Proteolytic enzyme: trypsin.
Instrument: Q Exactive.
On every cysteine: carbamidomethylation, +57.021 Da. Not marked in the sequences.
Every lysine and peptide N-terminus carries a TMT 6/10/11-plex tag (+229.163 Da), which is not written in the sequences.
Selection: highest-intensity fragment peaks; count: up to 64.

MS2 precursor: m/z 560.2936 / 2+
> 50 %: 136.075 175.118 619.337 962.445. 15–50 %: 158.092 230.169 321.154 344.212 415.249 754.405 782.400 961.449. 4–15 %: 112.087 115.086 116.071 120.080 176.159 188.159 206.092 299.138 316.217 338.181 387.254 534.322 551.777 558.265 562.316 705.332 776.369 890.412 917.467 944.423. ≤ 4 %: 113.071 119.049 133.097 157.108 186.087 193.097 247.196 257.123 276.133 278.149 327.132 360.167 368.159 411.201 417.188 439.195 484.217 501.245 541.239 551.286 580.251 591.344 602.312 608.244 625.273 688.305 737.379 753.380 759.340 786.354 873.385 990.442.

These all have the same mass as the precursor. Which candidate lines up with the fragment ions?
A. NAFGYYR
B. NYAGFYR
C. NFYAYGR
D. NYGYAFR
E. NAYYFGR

A - NAFGYYR. Tally of matched b and y ions: 11 for A, 5 for B, 3 for C, 3 for D and 5 for E.

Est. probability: 0.99
Marked peaks: 175.118: y1 +R, 338.181: y2 +Y, 501.245: y3 +Y, 558.265: y4 +G, 705.332: y5 +F, 776.369: y6 +A, 344.212: b1 +N, 415.249: b2 +A, 562.316: b3 +F, 619.337: b4 +G, 782.400: b5 +Y, 157.108: y1-H2O, 158.092: y1-NH3, 321.154: y2-NH3, 484.217: y3-NH3, 541.239: y4-NH3, 688.305: y5-NH3, 759.340: y6-NH3, 602.312: b4-NH3, 316.217: a1, 387.254: a2, 534.322: a3, 591.344: a4, 754.405: a5, 551.286: prec-H2O++, 551.777: prec-NH3++, 276.133: internal AFG, 299.138: internal YY-CO, 327.132: internal YY, 368.159: internal FGY, 439.195: internal AFGY, 112.087: imm. R-NH3, 120.080: imm. F, 136.075: imm. Y, 230.169: cleaved tag